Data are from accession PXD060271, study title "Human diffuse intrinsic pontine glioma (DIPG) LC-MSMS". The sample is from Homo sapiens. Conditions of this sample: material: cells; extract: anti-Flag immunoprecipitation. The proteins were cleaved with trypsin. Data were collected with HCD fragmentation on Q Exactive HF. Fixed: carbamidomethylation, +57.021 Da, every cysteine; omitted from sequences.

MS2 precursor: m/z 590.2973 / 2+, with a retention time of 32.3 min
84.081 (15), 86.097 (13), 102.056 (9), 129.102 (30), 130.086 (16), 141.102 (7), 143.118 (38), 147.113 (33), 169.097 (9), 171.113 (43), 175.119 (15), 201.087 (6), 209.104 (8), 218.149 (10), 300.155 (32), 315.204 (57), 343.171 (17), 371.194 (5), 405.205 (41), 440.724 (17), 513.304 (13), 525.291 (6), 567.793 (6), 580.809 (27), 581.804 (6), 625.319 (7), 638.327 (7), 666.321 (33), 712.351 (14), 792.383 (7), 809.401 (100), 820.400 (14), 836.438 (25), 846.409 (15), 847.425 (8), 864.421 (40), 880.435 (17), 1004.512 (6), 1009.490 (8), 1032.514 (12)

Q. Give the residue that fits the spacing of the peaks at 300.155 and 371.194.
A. The residue mass of alanine (A) is 71.037, which matches the gap of 71.039.

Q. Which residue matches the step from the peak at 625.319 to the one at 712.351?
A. The residue matching the gap of 87.032 is serine (S), residue mass 87.032.

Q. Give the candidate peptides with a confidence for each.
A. GLEAPSGQQHR
ID confidence: confident
Other contenders: none in contention

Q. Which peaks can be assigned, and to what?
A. 809.401 [y7+], 171.113 [b2+], 405.205 [y7++], 143.118 [a2+], 300.155 [b3+], 440.724 [y8++], 880.435 [y8+], 175.119 [y1+], 712.351 [y6+], 86.097 [immonium L/I], 102.056 [immonium E], 169.097 [int AP], 1009.490 [y9+], 141.102 [int AP-CO], 625.319 [y5+], 792.383 [y7-NH3+], 201.087 [int EA], 371.194 [b4+]